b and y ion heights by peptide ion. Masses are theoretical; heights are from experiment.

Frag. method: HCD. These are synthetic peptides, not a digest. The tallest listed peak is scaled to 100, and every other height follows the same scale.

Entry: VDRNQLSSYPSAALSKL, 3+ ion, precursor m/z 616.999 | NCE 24
132.102; 2 <y1>
215.103; 1 <b2>
260.197; 4 <y2>
307.156; 4 <b5++>
347.229; 5 <y3>
363.698; 7 <b6++>
371.204; 1 <b3>
393.740; 79 <y8++>
407.214; 6 <b7++>
450.730; 7 <b8++>
460.313; 5 <y4>
475.271; 9 <y9++>
485.247; 1 <b4>
531.350; 7 <y5>
532.262; 9 <b9++>
562.303; 1 <y11++>
580.788; 1 <b10++>
602.387; 6 <y6>
613.305; 8 <b5>
624.304; 1 <b11++>
659.823; 1 <b12++>
689.419; 11 <y7>
695.341; 3 <b13++>
726.389; 8 <b6>
751.884; 1 <b14++>
786.472; 100 <y8>
795.400; 2 <b15++>
813.421; 7 <b7>
817.947; 1 <y15++>
859.447; 1 <b16++>
875.460; 1 <y16++>
900.453; 22 <b8>
949.535; 5 <y9>
1036.567; 9 <y10>
1063.517; 32 <b9>
1123.599; 8 <y11>
1389.676; 1 <b13>

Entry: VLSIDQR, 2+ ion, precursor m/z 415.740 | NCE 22
175.119; 1 <y1>
213.160; 25 <b2>
300.192; 3 <b3>
303.178; 13 <y2>
309.664; 1 <y5++>
366.206; 4 <y6++>
418.204; 6 <y3>
528.303; 1 <b5>
531.289; 7 <y4>
618.321; 100 <y5>
731.405; 13 <y6>

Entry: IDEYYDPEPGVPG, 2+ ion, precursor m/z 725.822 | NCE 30
173.092; 100 <y2>
229.118; 3 <b2>
272.160; 1 <y3>
358.161; 6 <b3>
426.235; 5 <y5>
521.224; 4 <b4>
652.330; 1 <y7>
684.288; 2 <b5>
799.314; 5 <b6>
1025.410; 4 <b8>
1179.484; 3 <b10>
1278.552; 3 <b11>